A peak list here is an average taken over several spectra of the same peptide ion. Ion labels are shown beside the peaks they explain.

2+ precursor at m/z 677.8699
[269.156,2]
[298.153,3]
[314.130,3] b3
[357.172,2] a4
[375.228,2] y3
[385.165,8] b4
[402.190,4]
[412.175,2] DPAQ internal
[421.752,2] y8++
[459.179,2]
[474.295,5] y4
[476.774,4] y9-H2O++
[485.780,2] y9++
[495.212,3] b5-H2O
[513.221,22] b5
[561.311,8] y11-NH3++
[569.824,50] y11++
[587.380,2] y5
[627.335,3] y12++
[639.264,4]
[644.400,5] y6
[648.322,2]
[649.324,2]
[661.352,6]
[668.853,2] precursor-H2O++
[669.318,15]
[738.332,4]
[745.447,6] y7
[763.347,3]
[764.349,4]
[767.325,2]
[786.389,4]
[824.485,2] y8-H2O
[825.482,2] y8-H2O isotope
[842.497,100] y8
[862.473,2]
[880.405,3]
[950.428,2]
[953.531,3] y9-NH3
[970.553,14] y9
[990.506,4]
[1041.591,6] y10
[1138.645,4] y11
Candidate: TDPAQPTGIVLSR - 99%
Molecular formula: C58H99N17O20; Monoisotopic mass: 1353.7252 Da

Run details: The sample comes from Zea mays. Fragmentation method: CID.